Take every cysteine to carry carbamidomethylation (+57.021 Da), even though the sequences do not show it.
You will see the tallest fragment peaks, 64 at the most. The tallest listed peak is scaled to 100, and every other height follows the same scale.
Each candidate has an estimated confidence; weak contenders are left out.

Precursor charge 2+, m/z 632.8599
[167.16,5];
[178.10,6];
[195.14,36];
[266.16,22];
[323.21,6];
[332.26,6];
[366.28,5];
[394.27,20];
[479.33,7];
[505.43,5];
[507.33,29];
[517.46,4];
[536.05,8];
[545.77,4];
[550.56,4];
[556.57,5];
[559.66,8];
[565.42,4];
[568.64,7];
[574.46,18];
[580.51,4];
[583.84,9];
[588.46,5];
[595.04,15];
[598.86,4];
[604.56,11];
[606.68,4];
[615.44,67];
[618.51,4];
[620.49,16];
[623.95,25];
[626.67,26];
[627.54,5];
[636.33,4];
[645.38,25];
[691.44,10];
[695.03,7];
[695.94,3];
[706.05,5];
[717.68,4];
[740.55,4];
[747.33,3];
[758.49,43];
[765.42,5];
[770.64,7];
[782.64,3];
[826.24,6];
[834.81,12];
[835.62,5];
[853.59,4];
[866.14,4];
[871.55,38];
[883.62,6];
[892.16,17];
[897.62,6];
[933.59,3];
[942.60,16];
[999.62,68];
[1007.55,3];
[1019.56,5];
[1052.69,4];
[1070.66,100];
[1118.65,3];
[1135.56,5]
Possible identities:
#1 GHAGAIIAGGKGGAK (99%)
PTMs: none; Molecular formula: C54H93N19O16; Monoisotopic mass: 1263.7048 Da; Mass error: +0.4 ppm; Intensity explained: 63%; Bond coverage: 11 of 14; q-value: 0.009; Taxon: Pogona vitticeps; Neutral mass: 1263.705 Da
Peak identities:
a2 167.16
b2 195.14
b3 266.16
b4 323.21
y4 332.26
a5 366.28
b5 394.27
a6 479.33
b6 507.33
y6 517.46
y7 574.46
y14++ 604.56
b7 620.49
p-H2O++ 623.95
y8 645.38
b8 691.44
y9 758.49
y10-H2O 853.59
y10 871.55
b11 933.59
y11 942.60
y12 999.62
y13-H2O 1052.69
y13 1070.66
b14 1118.65

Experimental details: The sample was taken from Pogona vitticeps. Digested with trypsin. Acquisition instrument: Orbitrap Fusion Lumos. Fragments were measured at unit resolution, so match them within 0.5 m/z.